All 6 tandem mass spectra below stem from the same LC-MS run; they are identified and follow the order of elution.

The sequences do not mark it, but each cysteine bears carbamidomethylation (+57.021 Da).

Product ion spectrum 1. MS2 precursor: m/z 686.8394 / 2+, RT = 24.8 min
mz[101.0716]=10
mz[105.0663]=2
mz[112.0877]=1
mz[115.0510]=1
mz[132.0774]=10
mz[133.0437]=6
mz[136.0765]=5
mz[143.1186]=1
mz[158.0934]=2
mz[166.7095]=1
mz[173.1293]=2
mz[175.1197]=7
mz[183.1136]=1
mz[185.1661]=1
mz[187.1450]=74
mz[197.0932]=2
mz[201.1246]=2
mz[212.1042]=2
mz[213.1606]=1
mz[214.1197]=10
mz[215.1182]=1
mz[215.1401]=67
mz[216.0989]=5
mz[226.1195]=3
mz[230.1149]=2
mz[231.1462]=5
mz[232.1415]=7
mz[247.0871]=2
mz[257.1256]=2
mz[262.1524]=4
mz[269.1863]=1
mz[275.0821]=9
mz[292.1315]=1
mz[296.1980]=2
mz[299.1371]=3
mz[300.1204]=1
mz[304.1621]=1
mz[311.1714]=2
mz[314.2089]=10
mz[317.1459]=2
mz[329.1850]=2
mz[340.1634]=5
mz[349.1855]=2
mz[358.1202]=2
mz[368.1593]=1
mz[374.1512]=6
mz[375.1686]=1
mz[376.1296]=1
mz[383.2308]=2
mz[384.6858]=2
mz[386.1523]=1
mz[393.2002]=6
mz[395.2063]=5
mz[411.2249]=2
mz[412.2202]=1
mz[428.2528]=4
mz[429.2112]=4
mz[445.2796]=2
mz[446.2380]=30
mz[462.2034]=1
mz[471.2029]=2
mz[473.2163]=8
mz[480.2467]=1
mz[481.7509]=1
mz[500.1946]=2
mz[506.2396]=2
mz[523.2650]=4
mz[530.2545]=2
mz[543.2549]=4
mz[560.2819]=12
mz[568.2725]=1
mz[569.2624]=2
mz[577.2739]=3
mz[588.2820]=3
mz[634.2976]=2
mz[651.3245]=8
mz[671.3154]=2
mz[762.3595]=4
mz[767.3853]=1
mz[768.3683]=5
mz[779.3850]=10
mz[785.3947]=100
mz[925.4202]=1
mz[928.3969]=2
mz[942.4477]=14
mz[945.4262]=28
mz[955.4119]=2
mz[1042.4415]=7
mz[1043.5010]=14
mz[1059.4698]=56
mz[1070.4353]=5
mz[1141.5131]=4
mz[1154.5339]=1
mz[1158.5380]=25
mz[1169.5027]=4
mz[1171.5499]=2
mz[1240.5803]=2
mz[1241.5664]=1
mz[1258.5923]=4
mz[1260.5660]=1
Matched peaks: [(175.12, "y1 +R"), (262.15, "y2 +S"), (349.19, "y3 +S"), (446.24, "y4 +P"), (560.28, "y5 +N"), (785.39, "y7 +PQ"), (393.20, "y7++"), (945.43, "y8 +C"), (473.22, "y8++"), (1059.47, "y9 +N"), (1158.54, "y10 +V"), (215.14, "b2 +TL"), (314.21, "b3 +V"), (428.25, "b4 +N"), (588.28, "b5 +C"), (158.09, "y1-NH3"), (429.21, "y4-NH3"), (543.25, "y5-NH3"), (671.32, "y6-NH3"), (767.39, "y7-H2O"), (768.37, "y7-NH3"), (384.69, "y7-NH3++"), (928.40, "y8-NH3"), (1042.44, "y9-NH3"), (1141.51, "y10-NH3"), (296.20, "b3-H2O"), (411.22, "b4-NH3"), (187.15, "a2"), (185.17, "internal LV-CO"), (212.10, "internal NP"), (213.16, "internal LV"), (214.12, "internal VN"), (226.12, "internal PQ"), (247.09, "internal NC-CO"), (275.08, "internal NC"), (299.14, "internal NPS"), (340.16, "internal PQN"), (374.15, "internal VNC"), (386.15, "internal CPQ"), (471.20, "internal VNCP"), (500.19, "internal NCPQ"), (101.07, "imm Q"), (112.09, "imm R-NH3"), (133.04, "imm C(cam)")]
Best candidate: TLVNCPQNPSSR
Est. probability: 99%
Mods: only the fixed ones; Molecular formula: C55H93N19O20S; Matched intensity: 76%; Residues whose order the peaks leave open: T1-L2, P6-Q7

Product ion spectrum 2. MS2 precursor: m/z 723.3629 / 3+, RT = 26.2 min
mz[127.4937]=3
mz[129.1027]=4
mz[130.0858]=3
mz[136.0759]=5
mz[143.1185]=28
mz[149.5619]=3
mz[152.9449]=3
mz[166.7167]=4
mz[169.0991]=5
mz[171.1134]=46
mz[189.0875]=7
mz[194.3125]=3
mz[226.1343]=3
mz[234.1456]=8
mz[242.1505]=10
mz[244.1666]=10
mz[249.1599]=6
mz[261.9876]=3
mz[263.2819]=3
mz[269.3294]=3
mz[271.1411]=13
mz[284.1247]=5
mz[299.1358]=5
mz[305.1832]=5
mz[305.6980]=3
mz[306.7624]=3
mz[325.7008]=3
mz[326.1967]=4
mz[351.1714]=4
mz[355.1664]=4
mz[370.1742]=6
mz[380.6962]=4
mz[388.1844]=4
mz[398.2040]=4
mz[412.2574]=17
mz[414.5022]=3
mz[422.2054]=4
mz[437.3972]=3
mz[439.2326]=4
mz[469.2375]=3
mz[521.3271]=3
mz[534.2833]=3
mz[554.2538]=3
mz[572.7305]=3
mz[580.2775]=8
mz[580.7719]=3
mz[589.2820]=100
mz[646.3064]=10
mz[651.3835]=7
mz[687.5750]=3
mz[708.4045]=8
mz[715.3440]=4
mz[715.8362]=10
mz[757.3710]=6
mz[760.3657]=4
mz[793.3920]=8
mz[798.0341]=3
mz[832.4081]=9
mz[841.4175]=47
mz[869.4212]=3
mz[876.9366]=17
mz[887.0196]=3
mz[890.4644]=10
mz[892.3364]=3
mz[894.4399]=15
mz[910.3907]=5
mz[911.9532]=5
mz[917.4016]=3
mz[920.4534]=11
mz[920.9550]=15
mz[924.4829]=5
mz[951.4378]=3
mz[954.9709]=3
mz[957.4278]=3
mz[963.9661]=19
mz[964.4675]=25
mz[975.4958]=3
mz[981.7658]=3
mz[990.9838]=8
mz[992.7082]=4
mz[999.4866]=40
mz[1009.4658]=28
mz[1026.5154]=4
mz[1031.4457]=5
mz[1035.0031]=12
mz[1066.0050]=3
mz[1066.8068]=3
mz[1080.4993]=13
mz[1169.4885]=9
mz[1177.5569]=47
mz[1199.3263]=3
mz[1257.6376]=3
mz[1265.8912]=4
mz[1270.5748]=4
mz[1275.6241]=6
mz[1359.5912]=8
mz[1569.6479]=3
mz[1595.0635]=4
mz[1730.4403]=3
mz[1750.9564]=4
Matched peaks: [(244.17, "y2 +PK"), (412.26, "y4 +PA"), (651.38, "y7 +PAA"), (326.20, "y7++"), (708.40, "y8 +G"), (924.48, "y10 +SE"), (1275.62, "y13 +TSY"), (757.37, "y15++ +TH"), (841.42, "y17++ +PA"), (876.94, "y18++ +A"), (920.45, "y19++ +S"), (963.97, "y20++ +S"), (999.49, "y21++ +A"), (1035.00, "y22++ +A"), (171.11, "b2 +VA"), (242.15, "b3 +A"), (129.10, "y1-H2O"), (130.09, "y1-NH3"), (832.41, "y17-H2O++"), (954.97, "y20-H2O++"), (398.20, "b5-H2O"), (469.24, "b6-H2O"), (143.12, "a2"), (284.12, "internal EGP"), (136.08, "imm Y"), (920.96, "y19++ 13C"), (964.47, "y20++ 13C")]
Best candidate: VAASSAPATHTSYSEGPAAPAPK
Est. probability: 99%
Mods: none; Molecular formula: C94H146N26O33; Matched intensity: 42%; Residues whose order the peaks leave open: P7-A8, T9-H10, T11-Y13, S14-E15, P17-A19, P20-A21, P22-K23

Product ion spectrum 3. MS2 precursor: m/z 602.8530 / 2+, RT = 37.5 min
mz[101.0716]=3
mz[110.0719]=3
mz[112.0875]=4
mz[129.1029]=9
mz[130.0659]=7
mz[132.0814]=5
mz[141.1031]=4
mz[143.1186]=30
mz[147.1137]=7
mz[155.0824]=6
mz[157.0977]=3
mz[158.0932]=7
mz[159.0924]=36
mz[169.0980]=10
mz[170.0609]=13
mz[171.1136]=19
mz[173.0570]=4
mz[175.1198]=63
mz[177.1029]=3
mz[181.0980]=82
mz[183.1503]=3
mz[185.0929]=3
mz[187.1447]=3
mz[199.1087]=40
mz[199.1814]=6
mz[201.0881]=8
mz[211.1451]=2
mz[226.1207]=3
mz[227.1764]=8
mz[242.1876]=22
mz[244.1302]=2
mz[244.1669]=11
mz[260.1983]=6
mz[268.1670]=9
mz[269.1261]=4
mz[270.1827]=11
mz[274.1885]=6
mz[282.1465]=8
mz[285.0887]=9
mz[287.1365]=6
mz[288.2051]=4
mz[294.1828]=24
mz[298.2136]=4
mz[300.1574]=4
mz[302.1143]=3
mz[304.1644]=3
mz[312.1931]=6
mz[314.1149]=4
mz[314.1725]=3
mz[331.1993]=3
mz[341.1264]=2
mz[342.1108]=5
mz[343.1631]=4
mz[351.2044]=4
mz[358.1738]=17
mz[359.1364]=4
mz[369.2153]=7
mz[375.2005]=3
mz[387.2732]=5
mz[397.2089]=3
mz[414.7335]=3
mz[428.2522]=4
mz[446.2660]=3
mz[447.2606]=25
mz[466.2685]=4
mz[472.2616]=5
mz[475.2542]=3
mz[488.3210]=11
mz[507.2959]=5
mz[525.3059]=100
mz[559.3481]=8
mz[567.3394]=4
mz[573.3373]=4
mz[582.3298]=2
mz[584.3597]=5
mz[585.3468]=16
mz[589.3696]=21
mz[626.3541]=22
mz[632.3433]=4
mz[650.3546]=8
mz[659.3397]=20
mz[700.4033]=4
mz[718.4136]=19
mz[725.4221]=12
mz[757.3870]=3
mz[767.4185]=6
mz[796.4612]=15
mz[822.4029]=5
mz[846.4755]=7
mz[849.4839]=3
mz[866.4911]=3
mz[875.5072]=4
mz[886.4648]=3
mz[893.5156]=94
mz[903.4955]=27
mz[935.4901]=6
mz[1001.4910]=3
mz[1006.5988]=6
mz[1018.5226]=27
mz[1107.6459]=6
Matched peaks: [(147.11, "y1 +K"), (244.17, "y2 +P"), (331.20, "y3 +S"), (428.25, "y4 +P"), (525.31, "y5 +P"), (626.35, "y6 +T"), (725.42, "y7 +V"), (796.46, "y8 +A"), (893.52, "y9 +P"), (447.26, "y9++"), (1006.60, "y10 +L"), (1107.65, "y11 +T"), (199.11, "b2 +PT"), (312.19, "b3 +L"), (129.10, "y1-H2O"), (314.17, "y3-NH3"), (507.30, "y5-H2O"), (875.51, "y9-H2O"), (181.10, "b2-H2O"), (294.18, "b3-H2O"), (171.11, "a2"), (141.10, "internal PA-CO"), (157.10, "internal PS-CO"), (169.10, "internal PA"), (183.15, "internal LP-CO"), (185.09, "internal PS"), (211.15, "internal LP"), (268.17, "internal PAV"), (282.15, "internal PPS"), (369.22, "internal PAVT"), (466.27, "internal PAVTP")]
Best candidate: PTLPAVTPPSPK
Est. probability: 99%
Mods: none; Molecular formula: C56H93N13O16; Matched intensity: 49%; Residues whose order the peaks leave open: none

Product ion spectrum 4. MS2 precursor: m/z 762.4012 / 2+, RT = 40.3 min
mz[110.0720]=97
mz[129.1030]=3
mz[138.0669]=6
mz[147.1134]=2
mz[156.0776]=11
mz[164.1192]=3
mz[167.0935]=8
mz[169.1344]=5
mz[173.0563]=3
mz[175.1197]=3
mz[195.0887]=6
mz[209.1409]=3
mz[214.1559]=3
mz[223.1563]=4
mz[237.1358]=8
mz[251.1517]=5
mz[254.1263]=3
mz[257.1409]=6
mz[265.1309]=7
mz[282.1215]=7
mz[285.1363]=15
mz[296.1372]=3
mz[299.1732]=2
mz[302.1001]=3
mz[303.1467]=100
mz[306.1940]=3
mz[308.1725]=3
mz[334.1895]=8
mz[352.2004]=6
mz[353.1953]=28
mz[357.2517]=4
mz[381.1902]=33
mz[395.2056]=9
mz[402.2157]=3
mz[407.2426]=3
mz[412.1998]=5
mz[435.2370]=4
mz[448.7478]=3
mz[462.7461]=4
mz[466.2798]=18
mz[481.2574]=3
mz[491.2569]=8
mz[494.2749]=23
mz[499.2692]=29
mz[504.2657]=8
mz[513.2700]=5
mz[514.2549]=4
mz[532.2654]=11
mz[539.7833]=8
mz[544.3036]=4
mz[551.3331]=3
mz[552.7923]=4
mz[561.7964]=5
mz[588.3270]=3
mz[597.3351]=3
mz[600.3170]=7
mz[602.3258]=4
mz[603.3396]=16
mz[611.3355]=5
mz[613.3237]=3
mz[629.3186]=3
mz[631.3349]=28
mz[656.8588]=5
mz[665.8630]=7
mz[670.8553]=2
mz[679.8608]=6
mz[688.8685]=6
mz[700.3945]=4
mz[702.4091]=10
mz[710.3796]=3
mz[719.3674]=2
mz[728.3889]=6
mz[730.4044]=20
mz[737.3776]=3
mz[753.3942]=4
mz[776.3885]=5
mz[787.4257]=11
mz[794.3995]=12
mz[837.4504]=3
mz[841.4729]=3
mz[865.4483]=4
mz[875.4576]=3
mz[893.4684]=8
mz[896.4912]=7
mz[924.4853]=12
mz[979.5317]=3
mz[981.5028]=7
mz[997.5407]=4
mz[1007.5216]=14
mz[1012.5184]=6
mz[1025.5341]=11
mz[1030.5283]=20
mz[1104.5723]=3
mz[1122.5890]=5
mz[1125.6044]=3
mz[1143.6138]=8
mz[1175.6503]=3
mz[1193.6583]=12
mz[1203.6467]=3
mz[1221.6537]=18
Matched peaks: [(303.15, "y2 +HF"), (402.22, "y3 +V"), (499.27, "y4 +P"), (600.32, "y5 +T"), (737.38, "y6 +H"), (794.40, "y7 +G"), (893.47, "y8 +V"), (1030.53, "y9 +H"), (1143.61, "y10 +L"), (381.19, "b4"), (494.27, "b5 +L"), (631.33, "b6 +H"), (730.40, "b7 +V"), (787.43, "b8 +G"), (924.49, "b9 +H"), (462.75, "b9++"), (1025.53, "b10 +T"), (513.27, "b10++"), (1122.59, "b11 +P"), (561.80, "b11++"), (1221.65, "b12 +V"), (611.34, "b12++"), (679.86, "b13++ +H"), (285.14, "y2-H2O"), (481.26, "y4-H2O"), (719.37, "y6-H2O"), (776.39, "y7-H2O"), (875.46, "y8-H2O"), (1012.52, "y9-H2O"), (1125.60, "y10-H2O"), (613.32, "b6-H2O"), (1007.52, "b10-H2O"), (504.27, "b10-H2O++"), (1104.57, "b11-H2O"), (552.79, "b11-H2O++"), (1203.65, "b12-H2O"), (602.33, "b12-H2O++"), (670.86, "b13-H2O++"), (353.20, "a4"), (466.28, "a5"), (603.34, "a6"), (702.41, "a7"), (896.49, "a9"), (997.54, "a10"), (1193.66, "a12"), (753.39, "precursor-H2O++"), (167.09, "internal GH-CO"), (195.09, "internal GH"), (209.14, "internal HV-CO"), (223.16, "internal HL-CO"), (237.14, "internal HV"), (251.15, "internal HL"), (282.12, "internal SGH"), (296.14, "internal GHT"), (308.17, "internal GHL"), (334.19, "internal PVH"), (395.21, "internal SGHL"), (407.24, "internal LHVG"), (435.24, "internal HTPV"), (110.07, "imm H")]
Best candidate: VSGHLHVGHTPVHF
Est. probability: 99%
Mods: none; Molecular formula: C70H102N22O17; Matched intensity: 80%; Residues whose order the peaks leave open: V1-H4

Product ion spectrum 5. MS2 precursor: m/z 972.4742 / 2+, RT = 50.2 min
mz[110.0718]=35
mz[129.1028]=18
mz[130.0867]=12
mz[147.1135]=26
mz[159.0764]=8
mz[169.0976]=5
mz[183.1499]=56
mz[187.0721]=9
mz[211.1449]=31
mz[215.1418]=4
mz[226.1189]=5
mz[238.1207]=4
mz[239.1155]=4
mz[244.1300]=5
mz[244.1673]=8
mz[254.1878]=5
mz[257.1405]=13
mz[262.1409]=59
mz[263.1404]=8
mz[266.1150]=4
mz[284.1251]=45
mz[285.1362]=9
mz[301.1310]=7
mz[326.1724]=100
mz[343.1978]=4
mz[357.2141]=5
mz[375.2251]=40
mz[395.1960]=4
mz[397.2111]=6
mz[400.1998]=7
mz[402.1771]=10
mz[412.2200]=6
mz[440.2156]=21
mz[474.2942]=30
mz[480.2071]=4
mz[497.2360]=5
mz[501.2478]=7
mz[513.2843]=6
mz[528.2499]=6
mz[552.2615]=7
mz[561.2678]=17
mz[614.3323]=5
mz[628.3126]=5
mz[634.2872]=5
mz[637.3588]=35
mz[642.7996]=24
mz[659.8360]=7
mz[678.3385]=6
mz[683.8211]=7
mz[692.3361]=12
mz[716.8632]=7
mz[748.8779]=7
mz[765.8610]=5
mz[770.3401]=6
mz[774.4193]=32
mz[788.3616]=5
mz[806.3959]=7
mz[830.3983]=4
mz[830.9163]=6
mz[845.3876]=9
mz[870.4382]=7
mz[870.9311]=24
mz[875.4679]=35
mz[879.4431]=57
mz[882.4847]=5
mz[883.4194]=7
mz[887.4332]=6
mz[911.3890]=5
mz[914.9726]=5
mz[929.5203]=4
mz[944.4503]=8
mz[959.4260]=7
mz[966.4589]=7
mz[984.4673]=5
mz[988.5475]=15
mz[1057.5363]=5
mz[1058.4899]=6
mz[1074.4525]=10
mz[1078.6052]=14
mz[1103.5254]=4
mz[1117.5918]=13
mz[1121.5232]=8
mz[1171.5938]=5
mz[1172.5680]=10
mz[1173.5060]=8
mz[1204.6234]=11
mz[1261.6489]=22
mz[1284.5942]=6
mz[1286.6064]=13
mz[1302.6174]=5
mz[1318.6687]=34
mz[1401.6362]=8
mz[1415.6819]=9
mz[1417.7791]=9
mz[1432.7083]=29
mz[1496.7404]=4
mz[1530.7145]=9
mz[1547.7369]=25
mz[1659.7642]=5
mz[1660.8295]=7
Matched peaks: [(147.11, "y1 +K"), (262.14, "y2 +D"), (375.23, "y3 +I"), (474.29, "y4 +V"), (637.36, "y5 +Y"), (774.42, "y6 +H"), (875.47, "y7 +T"), (988.55, "y8 +I"), (1117.59, "y9 +E"), (1204.62, "y10 +S"), (1261.65, "y11 +G"), (1318.67, "y12 +G"), (659.84, "y12++"), (1432.71, "y13 +N"), (716.86, "y13++"), (1547.74, "y14 +D"), (1660.83, "y15 +L"), (830.92, "y15++"), (879.44, "y16++ +P"), (187.07, "b2 +DA"), (284.13, "b3 +P"), (397.21, "b4 +L"), (129.10, "y1-H2O"), (130.09, "y1-NH3"), (244.13, "y2-H2O"), (357.21, "y3-H2O"), (1415.68, "y13-NH3"), (1530.71, "y14-NH3"), (765.86, "y14-NH3++"), (870.44, "y16-H2O++"), (870.93, "y16-NH3++"), (266.12, "b3-H2O"), (159.08, "a2"), (169.10, "internal AP"), (183.15, "internal PL-CO"), (211.14, "internal PL"), (215.14, "internal IT"), (239.12, "internal TH"), (263.14, "internal YV"), (301.13, "internal HY"), (326.17, "internal PLD"), (400.20, "internal HYV"), (402.18, "internal THY"), (440.22, "internal PLDN"), (497.24, "internal PLDNG"), (501.25, "internal THYV"), (513.28, "internal HYVI"), (110.07, "imm H")]
Best candidate: DAPLDNGGSEITHYVIDK
Est. probability: 99%
Mods: none; Molecular formula: C84H130N22O31; Matched intensity: 72%; Residues whose order the peaks leave open: D1-A2

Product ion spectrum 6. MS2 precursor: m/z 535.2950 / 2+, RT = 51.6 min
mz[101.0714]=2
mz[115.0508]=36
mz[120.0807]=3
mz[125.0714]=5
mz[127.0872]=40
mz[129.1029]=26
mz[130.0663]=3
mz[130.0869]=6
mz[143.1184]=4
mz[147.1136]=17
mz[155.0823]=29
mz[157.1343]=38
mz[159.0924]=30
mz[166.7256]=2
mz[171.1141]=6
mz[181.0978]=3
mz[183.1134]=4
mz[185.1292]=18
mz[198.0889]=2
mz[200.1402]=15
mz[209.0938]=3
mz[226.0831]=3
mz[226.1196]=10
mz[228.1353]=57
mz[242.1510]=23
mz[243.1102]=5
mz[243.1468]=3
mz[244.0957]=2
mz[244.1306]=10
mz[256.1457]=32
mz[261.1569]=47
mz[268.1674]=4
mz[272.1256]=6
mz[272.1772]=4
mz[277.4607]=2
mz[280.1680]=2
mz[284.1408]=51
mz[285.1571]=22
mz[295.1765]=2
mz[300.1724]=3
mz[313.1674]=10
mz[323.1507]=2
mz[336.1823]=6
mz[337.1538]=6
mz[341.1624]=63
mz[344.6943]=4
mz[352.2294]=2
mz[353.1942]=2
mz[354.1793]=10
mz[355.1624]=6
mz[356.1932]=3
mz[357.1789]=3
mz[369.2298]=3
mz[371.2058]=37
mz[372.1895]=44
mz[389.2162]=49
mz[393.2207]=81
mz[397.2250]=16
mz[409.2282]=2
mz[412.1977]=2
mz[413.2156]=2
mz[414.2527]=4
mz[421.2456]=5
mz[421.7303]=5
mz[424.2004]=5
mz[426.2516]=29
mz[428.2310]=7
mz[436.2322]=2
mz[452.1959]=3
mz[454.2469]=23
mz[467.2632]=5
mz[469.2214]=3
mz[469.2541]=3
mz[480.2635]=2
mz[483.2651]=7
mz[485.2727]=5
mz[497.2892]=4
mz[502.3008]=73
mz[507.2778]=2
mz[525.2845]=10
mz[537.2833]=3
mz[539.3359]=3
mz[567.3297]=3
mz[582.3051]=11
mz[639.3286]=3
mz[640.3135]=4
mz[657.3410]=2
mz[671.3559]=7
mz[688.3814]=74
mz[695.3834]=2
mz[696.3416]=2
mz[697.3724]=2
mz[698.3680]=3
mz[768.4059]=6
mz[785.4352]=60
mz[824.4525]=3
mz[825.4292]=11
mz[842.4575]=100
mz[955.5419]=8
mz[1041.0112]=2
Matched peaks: [(147.11, "y1 +K"), (261.16, "y2 +N"), (389.22, "y3 +Q"), (502.30, "y4 +I"), (688.38, "y5 +W"), (344.69, "y5++"), (785.44, "y6 +P"), (393.22, "y6++"), (842.46, "y7 +G"), (421.73, "y7++"), (955.54, "y8 +I"), (115.05, "b1 +[Carbamyl]-A"), (228.14, "b2 +I"), (285.16, "b3 +G"), (129.10, "y1-H2O"), (130.09, "y1-NH3"), (243.15, "y2-H2O"), (244.13, "y2-NH3"), (371.21, "y3-H2O"), (372.19, "y3-NH3"), (485.27, "y4-NH3"), (671.36, "y5-NH3"), (336.18, "y5-NH3++"), (768.41, "y6-NH3"), (825.43, "y7-NH3"), (413.22, "y7-NH3++"), (200.14, "a2"), (127.09, "internal GP-CO"), (143.12, "internal IG-CO"), (155.08, "internal GP"), (171.11, "internal IG"), (242.15, "internal IQ"), (243.11, "internal QN"), (256.15, "internal PW-CO"), (268.17, "internal IGP"), (272.18, "internal WI-CO"), (284.14, "internal PW"), (300.17, "internal WI"), (341.16, "internal GPW"), (356.19, "internal IQN"), (397.23, "internal PWI"), (428.23, "internal WIQ"), (454.25, "internal IGPW"), (525.28, "internal PWIQ"), (639.33, "internal PWIQN"), (101.07, "imm Q"), (159.09, "imm W")]
Best candidate: [Carbamyl]-AIGPWIQNK
Est. probability: 99%
Mods: carbamylation on the N-terminus; Molecular formula: C49H76N14O13; Matched intensity: 81%; Residues whose order the peaks leave open: none

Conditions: The sample under study is from Homo sapiens. Sample details: clinical group: histologically normal; time: adult; material: heart; extract: basic reversed-phase peptide fractionation; method: basic reversed-phase fractionation, LTQ Orbitrap Velos; fraction: 22. Fragmentation | HCD.